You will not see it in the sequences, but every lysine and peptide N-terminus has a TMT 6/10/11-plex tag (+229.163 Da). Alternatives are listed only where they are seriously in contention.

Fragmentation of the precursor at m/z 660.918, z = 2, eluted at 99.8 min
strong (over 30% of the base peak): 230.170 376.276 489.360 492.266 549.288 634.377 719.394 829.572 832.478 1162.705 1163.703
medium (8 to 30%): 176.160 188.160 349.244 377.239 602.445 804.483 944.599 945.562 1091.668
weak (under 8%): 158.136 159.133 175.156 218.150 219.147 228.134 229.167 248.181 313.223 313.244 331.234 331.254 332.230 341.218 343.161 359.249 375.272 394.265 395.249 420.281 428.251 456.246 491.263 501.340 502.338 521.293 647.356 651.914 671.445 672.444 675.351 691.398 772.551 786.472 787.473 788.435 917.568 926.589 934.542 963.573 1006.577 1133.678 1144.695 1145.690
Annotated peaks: {"y1": 376.276, "y2": 489.360, "y3": 602.445, "y5": 772.551, "y6": 829.572, "y7": 944.599, "b1": 377.239, "b2": 492.266, "b3": 549.288, "b5": 719.394, "b6": 832.478, "b7": 945.562, "y1-NH3": 359.249, "y7-H2O": 926.589, "a1": 349.244, "a3": 521.293, "a5": 691.398, "a6": 804.483, "a7": 917.568, "parent-H2O²⁺": 651.914, "GIG internal": 228.134, "GIGL internal": 341.218, "DGIG internal": 343.161, "intact tag": 230.170}
Peptide call: FDGIGLIK (99%)
Modified residues: only the fixed ones | Chemical formula: C57[13C]8H107N11[15N]2O15 | Calculated mass: 1319.8219 Da | Species: Drosophila melanogaster | Stretches of unproven order: I4-G5

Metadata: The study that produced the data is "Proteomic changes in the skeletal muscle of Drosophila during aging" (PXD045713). This sample is of Drosophila melanogaster origin. Conditions of this sample: run type: fraction series; strain: w1118; material: thorax (skeletal muscle), male; mixed conditions: age 1 week and 8 weeks; fraction: 7. Peptides were produced with trypsin as the protease. Instrument: Orbitrap Fusion (fragmentation by HCD).